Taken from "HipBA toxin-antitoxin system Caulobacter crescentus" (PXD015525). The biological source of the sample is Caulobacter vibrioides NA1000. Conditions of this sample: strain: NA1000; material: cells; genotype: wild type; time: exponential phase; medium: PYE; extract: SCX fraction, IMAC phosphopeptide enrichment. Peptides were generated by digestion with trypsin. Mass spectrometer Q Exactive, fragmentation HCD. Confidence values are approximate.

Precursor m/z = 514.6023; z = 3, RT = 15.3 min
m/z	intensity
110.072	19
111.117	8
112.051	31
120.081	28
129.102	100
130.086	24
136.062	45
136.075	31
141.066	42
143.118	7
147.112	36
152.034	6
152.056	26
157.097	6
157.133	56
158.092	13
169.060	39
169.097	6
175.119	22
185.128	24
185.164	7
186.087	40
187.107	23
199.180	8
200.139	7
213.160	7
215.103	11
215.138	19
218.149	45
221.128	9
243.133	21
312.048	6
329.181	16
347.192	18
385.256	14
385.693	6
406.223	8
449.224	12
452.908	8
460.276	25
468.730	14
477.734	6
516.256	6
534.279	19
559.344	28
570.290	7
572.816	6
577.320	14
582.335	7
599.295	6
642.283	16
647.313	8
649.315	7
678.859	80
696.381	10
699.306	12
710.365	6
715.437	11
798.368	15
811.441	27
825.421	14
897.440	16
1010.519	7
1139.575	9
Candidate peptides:
1. ANPDRSADGVVIEAK: 0.99
PTMs: none
Theoretical neutral mass: 1540.7845 Da
Explained intensity: 42%
Cleavages seen: 8 of 14
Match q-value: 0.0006
Protein match: Translation initiation factor IF-2 (infB, Q9AC25)
Protein positions: 676-690
Organism: Caulobacter vibrioides
Measured neutral mass: 1540.785 Da
Order not fixed by the main ion series: A1-N2, P3-D4, R5-D8, G9-V10
What each peak is: 129.10 y1-H2O | 130.09 y1-NH3 | 147.11 y1 | 158.09 a2 | 169.06 b2-NH3 | 186.09 b2 | 200.14 y2-H2O | 218.15 y2 | 329.18 y3-H2O | 347.19 y3 | 452.91 y13+++ | 460.28 y4 | 559.34 y5 | 572.82 y11++ | 642.28 int(PDRSAD) | 678.86 y13++ | 715.44 y7